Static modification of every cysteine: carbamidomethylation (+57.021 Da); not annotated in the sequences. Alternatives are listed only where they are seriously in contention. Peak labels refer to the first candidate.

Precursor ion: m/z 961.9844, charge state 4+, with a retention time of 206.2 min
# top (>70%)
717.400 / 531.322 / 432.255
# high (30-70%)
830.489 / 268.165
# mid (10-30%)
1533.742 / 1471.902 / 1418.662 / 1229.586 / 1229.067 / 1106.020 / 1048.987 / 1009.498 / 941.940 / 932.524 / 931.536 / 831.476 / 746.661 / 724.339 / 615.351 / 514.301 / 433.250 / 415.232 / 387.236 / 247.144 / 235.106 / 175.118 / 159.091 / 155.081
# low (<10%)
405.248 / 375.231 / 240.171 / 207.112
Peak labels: 175.118 y1 +R; 375.231 y3 +SL; 432.255 y4 +G; 531.322 y5 +V; 717.400 y6 +W; 830.489 y7 +L; 931.536 y8 +T; 1533.742 y13; 1048.987 y18^2; 235.106 b2 +YA; 724.339 b6; 415.232 y4-NH3; 514.301 y5-NH3; 207.112 a2; 155.081 internal PG; 247.144 internal FV; 268.165 internal PGL; 159.091 imm W
Potential peptides:
* YAINDFIAITPGLFVITNPNHDEDNETLWVGSLR (confidence 0.90)
Modifications: none
Precursor mass error: -0.6 ppm
Observed mass: 3843.908 Da
Order taken from the database: Y1-A2, I3-F6, I7-I16, T17-H21, D22-E26, S32-L33

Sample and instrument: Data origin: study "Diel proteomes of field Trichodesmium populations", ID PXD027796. Field populations of the nitrogen-fixing cyanobacterium Trichodesmium were sampled over a diel cycle in the subtropical Atlantic to follow day-night oscillations of the proteome. Colonies were collected in biological triplicate at several time points, and the study asks how photosynthesis and nitrogen fixation can occur together during the day. Hand-picked colonies rinsed in filtered seawater, collected on 0.2 µm filters and flash frozen; SDS protein extraction, tube-gel trypsin digestion; 4 h C18 nanoLC gradient on a Q Exactive HF, MS1 m/z 380-1280, data-dependent acquisition. Conditions of this sample: organism: Trichodesmium; material: colonies of mixed morphology; setting: open ocean surface, subtropical Atlantic; extract: SDS protein extract, tryptic digest. Enzyme: trypsin. These spectra were measured on Q Exactive HF.